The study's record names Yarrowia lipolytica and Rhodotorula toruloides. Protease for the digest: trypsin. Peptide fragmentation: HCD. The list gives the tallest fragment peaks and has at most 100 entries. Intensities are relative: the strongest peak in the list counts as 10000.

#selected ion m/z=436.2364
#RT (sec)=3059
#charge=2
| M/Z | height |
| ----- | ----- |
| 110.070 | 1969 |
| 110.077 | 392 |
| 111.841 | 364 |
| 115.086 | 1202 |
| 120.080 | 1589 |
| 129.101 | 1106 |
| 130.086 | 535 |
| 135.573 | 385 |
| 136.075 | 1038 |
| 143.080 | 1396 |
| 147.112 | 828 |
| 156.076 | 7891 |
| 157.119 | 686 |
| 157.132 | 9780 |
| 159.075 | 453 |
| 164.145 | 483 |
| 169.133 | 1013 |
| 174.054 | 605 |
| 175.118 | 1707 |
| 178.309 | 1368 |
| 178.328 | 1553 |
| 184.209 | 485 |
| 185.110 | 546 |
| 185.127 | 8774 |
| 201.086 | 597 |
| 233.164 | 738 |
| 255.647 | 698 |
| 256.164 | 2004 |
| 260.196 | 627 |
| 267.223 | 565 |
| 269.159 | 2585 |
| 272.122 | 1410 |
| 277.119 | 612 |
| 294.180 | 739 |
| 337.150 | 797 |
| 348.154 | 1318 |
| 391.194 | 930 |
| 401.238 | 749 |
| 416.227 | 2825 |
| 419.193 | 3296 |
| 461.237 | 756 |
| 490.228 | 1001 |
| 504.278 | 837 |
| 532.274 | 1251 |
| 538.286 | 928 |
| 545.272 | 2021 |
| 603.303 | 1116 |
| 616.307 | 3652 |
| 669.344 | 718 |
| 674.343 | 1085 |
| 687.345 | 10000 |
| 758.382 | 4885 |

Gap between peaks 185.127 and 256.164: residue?
The gap comes to 71.037. The residue that fits is alanine (A), residue mass 71.037.

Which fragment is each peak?
| m/z | ion |
|---|---|
| 687.345 | y6 |
| 157.132 | a2 |
| 185.127 | b2 |
| 156.076 | y1 |
| 758.382 | y7 |
| 616.307 | y5 |
| 419.193 | internal-AAEF |
| 416.227 | y3 |
| 269.159 | y2 |
| 545.272 | y4 |
| 256.164 | b3 |
| 110.070 | imm. H |
| 120.080 | imm. F |
| 272.122 | internal-AAE |
| 143.080 | internal-AA |
| 348.154 | internal-AEF |
| 115.086 | internal-AA-CO |
| 603.303 | b6 |
| 461.237 | internal-AEFI |
| 277.119 | internal-EF |
| 201.086 | internal-AE |

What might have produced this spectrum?
LAAAEFIH (prob. 0.99)